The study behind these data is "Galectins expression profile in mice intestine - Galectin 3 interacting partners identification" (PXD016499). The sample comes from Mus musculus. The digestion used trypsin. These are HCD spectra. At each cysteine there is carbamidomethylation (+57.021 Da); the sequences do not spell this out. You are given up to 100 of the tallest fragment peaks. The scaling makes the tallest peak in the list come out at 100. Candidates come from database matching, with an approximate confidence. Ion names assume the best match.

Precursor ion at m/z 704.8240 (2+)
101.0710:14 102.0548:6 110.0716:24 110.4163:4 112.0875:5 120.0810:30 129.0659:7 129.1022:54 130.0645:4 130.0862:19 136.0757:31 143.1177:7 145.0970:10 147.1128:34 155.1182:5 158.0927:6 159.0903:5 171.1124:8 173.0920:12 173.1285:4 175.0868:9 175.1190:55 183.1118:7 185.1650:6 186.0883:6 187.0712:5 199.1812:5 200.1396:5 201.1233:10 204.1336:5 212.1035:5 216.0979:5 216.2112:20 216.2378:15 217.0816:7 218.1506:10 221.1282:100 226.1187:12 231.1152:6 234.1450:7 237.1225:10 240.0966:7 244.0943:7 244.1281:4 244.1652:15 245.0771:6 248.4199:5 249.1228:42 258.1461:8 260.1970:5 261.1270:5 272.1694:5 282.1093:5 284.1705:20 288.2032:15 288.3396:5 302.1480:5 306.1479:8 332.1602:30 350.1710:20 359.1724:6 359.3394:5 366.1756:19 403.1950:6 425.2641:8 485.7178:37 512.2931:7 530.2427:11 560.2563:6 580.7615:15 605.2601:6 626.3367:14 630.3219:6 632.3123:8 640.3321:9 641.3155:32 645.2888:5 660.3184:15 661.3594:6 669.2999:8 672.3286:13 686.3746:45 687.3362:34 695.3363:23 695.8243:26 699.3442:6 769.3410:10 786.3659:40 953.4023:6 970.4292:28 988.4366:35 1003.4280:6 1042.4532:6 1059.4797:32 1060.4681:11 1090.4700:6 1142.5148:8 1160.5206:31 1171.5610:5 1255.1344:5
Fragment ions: 110.0716: imm(H), 112.0875: imm(R-NH3), 120.0810: imm(F), 145.0970: int TA-CO, 158.0927: y1-NH3, 159.0903: imm(W), 173.0920: int TA, 175.1190: y1, 221.1282: a2, 231.1152: b2-H2O, 249.1228: b2, 288.2032: y2, 332.1602: b3-H2O, 350.1710: b3, 403.1950: b4-H2O, 425.2641: y3, 485.7178: y7-H2O++, 512.2931: y4, 530.2427: y8++, 580.7615: y9++, 626.3367: y5, 645.2888: y10-H2O++, 695.8243: precursor-H2O++, 769.3410: y6-NH3, 786.3659: y6, 970.4292: y7-H2O, 988.4366: y7, 1042.4532: y8-NH3, 1059.4797: y8, 1142.5148: y9-H2O, 1160.5206: y9
Peptide: TFTAW(ox)CNSHLR - 90%
Chemical formula: C61H89N19O18S
Calculated mass: 1407.6354 Da
Mass error: -1.4 ppm
Share of listed intensity explained: 48%
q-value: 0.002
Observed mass: 1407.633 Da